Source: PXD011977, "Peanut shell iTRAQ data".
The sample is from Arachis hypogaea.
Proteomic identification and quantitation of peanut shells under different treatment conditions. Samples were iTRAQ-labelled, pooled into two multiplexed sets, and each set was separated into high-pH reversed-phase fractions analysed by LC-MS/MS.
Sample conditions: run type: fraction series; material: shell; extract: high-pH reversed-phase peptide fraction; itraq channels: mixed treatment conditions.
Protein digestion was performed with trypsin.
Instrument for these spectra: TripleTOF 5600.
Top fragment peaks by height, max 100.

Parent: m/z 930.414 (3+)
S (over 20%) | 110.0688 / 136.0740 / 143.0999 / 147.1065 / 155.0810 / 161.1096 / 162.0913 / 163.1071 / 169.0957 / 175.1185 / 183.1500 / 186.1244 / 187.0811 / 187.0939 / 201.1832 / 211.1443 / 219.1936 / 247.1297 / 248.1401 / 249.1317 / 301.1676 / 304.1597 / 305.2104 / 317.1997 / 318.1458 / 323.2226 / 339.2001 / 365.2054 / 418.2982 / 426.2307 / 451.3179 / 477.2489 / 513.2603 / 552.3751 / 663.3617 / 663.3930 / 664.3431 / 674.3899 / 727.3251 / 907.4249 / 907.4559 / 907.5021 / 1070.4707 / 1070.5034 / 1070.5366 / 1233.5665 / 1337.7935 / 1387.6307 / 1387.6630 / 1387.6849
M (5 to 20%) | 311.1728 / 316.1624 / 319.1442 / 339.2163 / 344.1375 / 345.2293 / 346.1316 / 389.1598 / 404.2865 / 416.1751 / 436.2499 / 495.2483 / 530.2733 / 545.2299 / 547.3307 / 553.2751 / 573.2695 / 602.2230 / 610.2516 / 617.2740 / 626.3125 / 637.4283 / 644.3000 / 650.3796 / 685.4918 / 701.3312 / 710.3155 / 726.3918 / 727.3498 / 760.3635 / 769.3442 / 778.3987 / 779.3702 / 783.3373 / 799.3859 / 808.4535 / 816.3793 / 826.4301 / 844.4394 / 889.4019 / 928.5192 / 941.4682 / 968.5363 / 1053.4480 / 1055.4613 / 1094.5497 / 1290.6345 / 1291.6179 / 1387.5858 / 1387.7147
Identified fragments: 175.1185: y1 +R; 345.2293: y3 +GI; 663.3617: y6 +GNF; 778.3987: y7 +D; 907.4249: y8 +E; 1070.5034: y9 +Y; 1233.5665: y10 +Y; 617.2740: y10 2+; 1387.6307: y12 +PG; 311.1728: b3 +NVP; 726.3918: b7; 760.3635: y7-H2O; 889.4019: y8-H2O; 1053.4480: y9-NH3; 186.1244: a2; 318.1458: int. PGY; 319.1442: int. GNF; 610.2516: int. PGYYE; 136.0740: imm Y
Candidate peptides:
* NVPLQSSMTVTDEPGYYEDGNFGIR, probability 90%
Modifications: none
Chemical formula: C121H181N31O43S
Intensity explained: 23%
Cleavages seen: 10 of 24
Protein match: Xaa-Pro aminopeptidase P (Ahy_B05g079414, A0A444Z9S5)
Protein positions: 573-597
Species: Arachis hypogaea
Precursor neutral mass: 2788.220 Da
Order not fixed by the main ion series: N1-P3, L4-S7, M8-E13, P14-G15, G20-F22, G23-I24